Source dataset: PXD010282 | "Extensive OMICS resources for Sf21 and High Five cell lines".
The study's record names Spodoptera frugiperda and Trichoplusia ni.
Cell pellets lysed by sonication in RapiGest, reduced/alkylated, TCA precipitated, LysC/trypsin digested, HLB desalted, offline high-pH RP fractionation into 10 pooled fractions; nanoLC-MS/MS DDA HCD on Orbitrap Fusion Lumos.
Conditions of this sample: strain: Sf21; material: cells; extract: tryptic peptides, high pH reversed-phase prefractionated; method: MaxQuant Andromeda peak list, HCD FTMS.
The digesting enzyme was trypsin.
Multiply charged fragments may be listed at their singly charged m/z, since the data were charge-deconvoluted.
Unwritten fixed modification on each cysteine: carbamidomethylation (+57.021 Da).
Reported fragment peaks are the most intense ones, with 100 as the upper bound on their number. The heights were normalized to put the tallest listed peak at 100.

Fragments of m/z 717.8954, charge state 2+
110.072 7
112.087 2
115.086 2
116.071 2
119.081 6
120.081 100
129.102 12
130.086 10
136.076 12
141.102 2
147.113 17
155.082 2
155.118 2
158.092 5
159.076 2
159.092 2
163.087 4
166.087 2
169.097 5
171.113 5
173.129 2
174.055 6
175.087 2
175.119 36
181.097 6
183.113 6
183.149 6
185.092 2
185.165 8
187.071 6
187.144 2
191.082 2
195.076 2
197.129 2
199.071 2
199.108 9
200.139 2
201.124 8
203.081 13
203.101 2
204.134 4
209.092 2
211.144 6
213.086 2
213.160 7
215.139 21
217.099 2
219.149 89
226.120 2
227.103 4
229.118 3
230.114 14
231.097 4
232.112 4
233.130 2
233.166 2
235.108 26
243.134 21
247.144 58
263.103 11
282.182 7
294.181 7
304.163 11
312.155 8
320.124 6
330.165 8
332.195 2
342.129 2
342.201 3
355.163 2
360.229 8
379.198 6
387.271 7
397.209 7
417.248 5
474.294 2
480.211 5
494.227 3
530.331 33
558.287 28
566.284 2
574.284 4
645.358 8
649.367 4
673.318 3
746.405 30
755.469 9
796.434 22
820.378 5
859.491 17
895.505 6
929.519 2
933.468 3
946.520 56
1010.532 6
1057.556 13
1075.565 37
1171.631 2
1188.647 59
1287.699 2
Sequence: FVLESLTDLLER (prob. 99%)
PTMs: none | Chemical formula: C65H107N15O21 | Precursor mass error: -0.2 ppm | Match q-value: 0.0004 | Measured neutral mass: 1433.776 Da
Labelled peaks:
m/z 112.087: R-NH3 immonium
m/z 120.081: F immonium
m/z 158.092: y1-NH3
m/z 173.129: int SL-CO
m/z 175.119: y1
m/z 183.113: int SL-H2O
m/z 185.165: int VL-CO
m/z 187.144: int LT-CO
m/z 197.129: int LT-H2O
m/z 201.124: int SL
m/z 213.160: int VL
m/z 215.139: int LT
m/z 219.149: a2
m/z 229.118: int DL
m/z 243.134: int LE
m/z 247.144: b2
m/z 304.163: y2
m/z 312.155: int LES-H2O
m/z 330.165: int LES
m/z 342.201: int VLE
m/z 360.229: b3
m/z 417.248: y3
m/z 530.331: y4
m/z 558.287: b5-H2O
m/z 645.358: y5
m/z 746.405: y6
m/z 859.491: y7
m/z 946.520: y8
m/z 1057.556: y9-H2O
m/z 1075.565: y9
m/z 1171.631: y10-NH3
m/z 1188.647: y10